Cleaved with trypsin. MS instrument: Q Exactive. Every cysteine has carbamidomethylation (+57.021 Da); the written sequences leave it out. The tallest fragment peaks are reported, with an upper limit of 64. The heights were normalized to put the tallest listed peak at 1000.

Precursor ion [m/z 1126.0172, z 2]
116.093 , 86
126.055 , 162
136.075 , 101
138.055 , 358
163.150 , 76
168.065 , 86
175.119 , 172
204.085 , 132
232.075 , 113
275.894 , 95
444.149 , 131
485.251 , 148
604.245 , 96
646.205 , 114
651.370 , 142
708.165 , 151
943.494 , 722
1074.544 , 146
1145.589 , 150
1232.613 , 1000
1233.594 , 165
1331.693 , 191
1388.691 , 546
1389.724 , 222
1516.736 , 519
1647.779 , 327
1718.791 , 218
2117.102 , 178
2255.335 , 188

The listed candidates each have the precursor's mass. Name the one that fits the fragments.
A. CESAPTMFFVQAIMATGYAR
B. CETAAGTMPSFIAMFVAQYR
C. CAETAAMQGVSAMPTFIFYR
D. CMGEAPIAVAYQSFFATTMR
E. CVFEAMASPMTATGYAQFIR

The answer is C, CAETAAMQGVSAMPTFIFYR.

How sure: very high
Marked peaks:
175.119 → y1+
485.251 → y3+
943.494 → y7+
1074.544 → y8+
1145.589 → y9+
1232.613 → y10+
1331.693 → y11+
1388.691 → y12+
1516.736 → y13+
1647.779 → y14+
232.075 → b2+
604.245 → b6+
444.149 → b4-H2O+
136.075 → immonium Y